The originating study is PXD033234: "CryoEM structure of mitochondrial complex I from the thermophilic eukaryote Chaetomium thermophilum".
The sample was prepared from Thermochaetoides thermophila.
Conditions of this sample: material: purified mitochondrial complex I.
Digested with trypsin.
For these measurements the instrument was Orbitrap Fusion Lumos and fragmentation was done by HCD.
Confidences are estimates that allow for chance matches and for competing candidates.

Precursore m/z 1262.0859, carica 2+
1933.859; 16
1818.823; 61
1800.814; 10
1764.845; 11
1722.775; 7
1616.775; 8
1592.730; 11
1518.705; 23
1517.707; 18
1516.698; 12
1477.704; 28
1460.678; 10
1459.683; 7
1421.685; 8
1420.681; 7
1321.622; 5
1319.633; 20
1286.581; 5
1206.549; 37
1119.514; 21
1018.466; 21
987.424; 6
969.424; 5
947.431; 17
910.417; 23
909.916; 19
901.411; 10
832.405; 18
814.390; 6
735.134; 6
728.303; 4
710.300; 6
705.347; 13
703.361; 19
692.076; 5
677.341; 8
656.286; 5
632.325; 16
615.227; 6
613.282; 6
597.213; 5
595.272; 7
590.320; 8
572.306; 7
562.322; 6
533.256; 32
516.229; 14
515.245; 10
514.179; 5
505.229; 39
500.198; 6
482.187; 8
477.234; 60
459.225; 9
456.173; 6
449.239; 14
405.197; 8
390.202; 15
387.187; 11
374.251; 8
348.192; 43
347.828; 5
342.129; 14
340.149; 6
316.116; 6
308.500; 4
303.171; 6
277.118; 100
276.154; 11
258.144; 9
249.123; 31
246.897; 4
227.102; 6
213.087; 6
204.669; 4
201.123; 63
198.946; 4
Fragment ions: {"201.123": "b2", "213.087": "internal-DP", "227.102": "internal-PE", "249.123": "internal-FE-CO", "258.144": "y2-H2O", "276.154": "y2", "277.118": "internal-FE", "316.116": "internal-ADE", "342.129": "internal-DPE", "348.192": "b3", "387.187": "y3-H2O", "390.202": "internal-FEI", "405.197": "y3", "449.239": "a4", "459.225": "b4-H2O", "477.234": "b4", "500.198": "internal-PEDGT", "505.229": "internal-FEID", "515.245": "y4-H2O", "516.229": "y4-NH3", "533.256": "y4", "562.322": "a5", "572.306": "b5-H2O", "590.320": "b5", "613.282": "internal-PEDGTL", "632.325": "y5", "703.361": "y6", "705.347": "b6", "814.390": "y7-H2O", "832.405": "y7", "909.916": "y17²⁺", "910.417": "y17²⁺+i", "947.431": "y8", "1018.466": "y9", "1119.514": "y10", "1206.549": "y11", "1319.633": "y12", "1420.681": "y13", "1421.685": "y13+i", "1459.683": "y14-H2O", "1460.678": "y14-NH3", "1477.704": "y14", "1592.730": "y15", "1800.814": "y17-H2O", "1818.823": "y17", "1933.859": "y18"}
Possible identities:
* TVFEIDPEDGTLSTADEAVQEEK | 99%
Monoisotopic mass: 2522.1548 Da | Error: +1.0 ppm | Matched intensity: 81% | Protein match: Altered inheritance of mitochondria protein 21 (CTHT_0042770, G0SAM1) | Taxon: Chaetomium thermophilum | Order taken from the database: T1-V2, P7-E8, E22-K23